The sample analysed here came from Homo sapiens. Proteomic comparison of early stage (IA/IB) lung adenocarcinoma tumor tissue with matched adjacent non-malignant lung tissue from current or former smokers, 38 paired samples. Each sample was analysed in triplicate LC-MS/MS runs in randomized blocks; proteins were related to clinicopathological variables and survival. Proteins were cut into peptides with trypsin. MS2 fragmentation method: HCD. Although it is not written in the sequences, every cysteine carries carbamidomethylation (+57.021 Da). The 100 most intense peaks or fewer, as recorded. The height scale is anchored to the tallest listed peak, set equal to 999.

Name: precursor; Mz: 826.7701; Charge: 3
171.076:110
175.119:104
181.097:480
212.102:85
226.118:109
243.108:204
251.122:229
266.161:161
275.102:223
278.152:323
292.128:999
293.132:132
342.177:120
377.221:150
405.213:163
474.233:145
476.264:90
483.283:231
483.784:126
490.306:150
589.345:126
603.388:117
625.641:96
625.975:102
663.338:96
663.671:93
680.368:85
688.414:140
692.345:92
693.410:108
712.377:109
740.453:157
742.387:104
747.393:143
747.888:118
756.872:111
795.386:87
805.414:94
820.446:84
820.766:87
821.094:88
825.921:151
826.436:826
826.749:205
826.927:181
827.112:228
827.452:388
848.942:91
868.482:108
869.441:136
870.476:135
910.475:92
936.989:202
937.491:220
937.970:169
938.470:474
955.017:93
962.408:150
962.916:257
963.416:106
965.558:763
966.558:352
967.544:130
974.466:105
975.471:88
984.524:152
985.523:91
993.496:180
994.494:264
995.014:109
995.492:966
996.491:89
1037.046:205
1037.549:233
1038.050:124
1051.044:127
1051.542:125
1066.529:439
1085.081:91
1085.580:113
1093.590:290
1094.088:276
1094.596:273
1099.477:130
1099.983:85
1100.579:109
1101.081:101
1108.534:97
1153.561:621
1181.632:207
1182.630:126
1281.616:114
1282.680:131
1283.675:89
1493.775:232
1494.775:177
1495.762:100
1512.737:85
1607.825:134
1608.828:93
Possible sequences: {"YQLSIHKNPNTSEPQHLLVMK isolated at M+1": 0.90}
Molecular formula: C110H177N31O32S | Share of listed intensity explained: 55% | Bond coverage: 14 of 20 | Organism: Homo sapiens | Neutral mass: 2477.288 Da (M+1 peak) | Order not fixed by the main ion series: Y1-Q2, S4-I5, P9-N10, S12-E13, P14-Q15, M20-K21
Explained peaks: y2 (278.152), y3 (377.221), y4 (490.306), y5 (603.388), y6 (740.453), y8 (965.558), y8(2+) (483.283), y10 (1181.632), y11 (1282.680), y13 (1493.775), y13(2+) (747.393), y14 (1607.825), y16(2+) (936.989), y18(2+) (1037.046), y19(2+) (1093.590), b2 (292.128), b3 (405.213), b6 (742.387), b7 (870.476), b8 (984.524), b13 (1512.737), b13(2+) (756.872), b17(2+) (994.494), b18(2+) (1051.044), b19(2+) (1100.579), y19-NH3(2+) (1085.081), b2-NH3 (275.102), b4-H2O (474.233), parent-NH3(3+) (820.766), parent(3+) (826.436), int NP (212.102), int PQ (226.118), int HK (266.161), int PQHL (476.264), int PQHLL (589.345), int PQHLLV (688.414), b2+i (293.132), y8(2+)+i (483.784), parent-NH3(3+)+i (821.094), y16(2+)+i (937.491), y8+i (966.558), b8+i (985.523), y18(2+)+i (1037.549), y18(2+)+2i (1038.050), b18(2+)+i (1051.542), y19-NH3(2+)+i (1085.580), y19(2+)+i (1094.088), y19(2+)+2i (1094.596), b19(2+)+i (1101.081), y10+i (1182.630), y11+i (1283.675), y13+i (1494.775), y14+i (1608.828)